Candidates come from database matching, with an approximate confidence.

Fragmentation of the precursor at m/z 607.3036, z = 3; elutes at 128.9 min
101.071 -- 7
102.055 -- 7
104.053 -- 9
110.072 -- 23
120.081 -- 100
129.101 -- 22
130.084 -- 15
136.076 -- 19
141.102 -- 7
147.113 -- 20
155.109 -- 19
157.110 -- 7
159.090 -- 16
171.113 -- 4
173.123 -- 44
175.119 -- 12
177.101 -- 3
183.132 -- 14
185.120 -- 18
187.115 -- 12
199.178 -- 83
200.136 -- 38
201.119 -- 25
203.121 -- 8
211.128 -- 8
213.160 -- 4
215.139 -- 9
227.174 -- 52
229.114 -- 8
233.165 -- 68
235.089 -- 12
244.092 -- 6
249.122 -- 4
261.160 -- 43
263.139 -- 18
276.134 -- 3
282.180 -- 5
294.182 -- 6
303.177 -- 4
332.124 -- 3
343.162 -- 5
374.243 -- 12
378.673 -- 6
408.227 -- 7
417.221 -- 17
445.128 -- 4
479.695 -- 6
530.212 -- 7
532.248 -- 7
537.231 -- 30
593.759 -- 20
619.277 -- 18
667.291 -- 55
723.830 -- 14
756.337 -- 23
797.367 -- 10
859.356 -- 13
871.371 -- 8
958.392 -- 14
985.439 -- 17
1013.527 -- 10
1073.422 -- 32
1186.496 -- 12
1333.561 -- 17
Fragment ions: [(101.07, "imm Q"), (110.07, "imm H"), (120.08, "imm F"), (175.12, "y1"), (199.18, "a2"), (227.17, "b2"), (233.17, "LF-CO internal"), (261.16, "LF internal"), (303.18, "y2"), (374.24, "b3"), (378.67, "y6(2+)"), (408.23, "FIF internal"), (417.22, "y3"), (479.70, "y8(2+)"), (532.25, "y4"), (593.76, "y10(2+)"), (619.28, "y5"), (667.29, "y11(2+)"), (723.83, "y12(2+)"), (756.34, "y6"), (797.37, "y13(2+)"), (871.37, "y7"), (958.39, "y8"), (1073.42, "y9"), (1186.50, "y10"), (1333.56, "y11")]
Putative peptide: ILFIFIDSDHSDNQR
ID confidence: very strong
Modified residues: none | Calculated mass: 1818.8901 Da | Bonds covered: 13 of 14 | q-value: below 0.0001 | Protein's organism: Gallus gallus | Neutral mass: 1818.889 Da

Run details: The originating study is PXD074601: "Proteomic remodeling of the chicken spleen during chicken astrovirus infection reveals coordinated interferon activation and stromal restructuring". Sample: Gallus gallus. Protein cleavage by trypsin. Instrument: Q Exactive.